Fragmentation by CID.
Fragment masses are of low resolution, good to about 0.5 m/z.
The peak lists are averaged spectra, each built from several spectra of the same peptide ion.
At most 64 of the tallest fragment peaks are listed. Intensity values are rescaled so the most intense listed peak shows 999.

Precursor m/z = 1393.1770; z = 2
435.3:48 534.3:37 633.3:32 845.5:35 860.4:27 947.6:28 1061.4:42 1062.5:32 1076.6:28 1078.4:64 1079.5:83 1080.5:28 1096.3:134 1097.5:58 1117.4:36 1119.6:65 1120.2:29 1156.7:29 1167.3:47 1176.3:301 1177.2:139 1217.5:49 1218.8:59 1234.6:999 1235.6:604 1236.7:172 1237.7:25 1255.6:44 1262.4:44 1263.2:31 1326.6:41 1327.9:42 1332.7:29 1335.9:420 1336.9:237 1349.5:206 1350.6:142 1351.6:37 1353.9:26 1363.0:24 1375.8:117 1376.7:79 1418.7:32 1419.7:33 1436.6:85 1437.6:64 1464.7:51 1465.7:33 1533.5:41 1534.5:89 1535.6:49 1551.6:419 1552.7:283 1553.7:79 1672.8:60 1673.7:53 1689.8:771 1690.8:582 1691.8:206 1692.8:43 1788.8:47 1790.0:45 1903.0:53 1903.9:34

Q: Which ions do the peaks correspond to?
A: {"435.3": "y3", "534.3": "y4", "633.3": "y5", "845.5": "y14^2", "860.4": "y7", "1078.4": "b10-18", "1079.5": "b10-17", "1080.5": "b10-17 M+1", "1096.3": "b10", "1097.5": "b10 M+1", "1176.3": "y20^2 or b21^2", "1217.5": "y10-17", "1234.6": "y10", "1235.6": "y10 M+1", "1326.6": "y23-18^2", "1335.9": "y23^2", "1349.5": "y11", "1350.6": "y11 M+1", "1418.7": "b13-18", "1419.7": "b13-17", "1436.6": "b13", "1437.6": "b13 M+1", "1464.7": "y12", "1465.7": "y12 M+1", "1534.5": "b14-17", "1535.6": "b14-17 M+1", "1551.6": "b14", "1552.7": "b14 M+1", "1672.8": "y14-17", "1673.7": "y14-17 M+1", "1689.8": "y14", "1690.8": "y14 M+1", "1788.8": "y15", "1790.0": "y15 M+1", "1903.0": "y16", "1903.9": "y16 M+1"}

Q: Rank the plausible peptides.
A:
* DFGDLSFTNVPKDDPYNNLVVYPR - 0.99

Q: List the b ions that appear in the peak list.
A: b10, b13 and b14.

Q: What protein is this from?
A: Arginase-2, mitochondrial (Arg2, O08701), residues 67 to 90.

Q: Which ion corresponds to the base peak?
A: The signal at m/z 1234.6 is annotated y10: the last 10 residues (PYNNLVVYPR), charge 1+.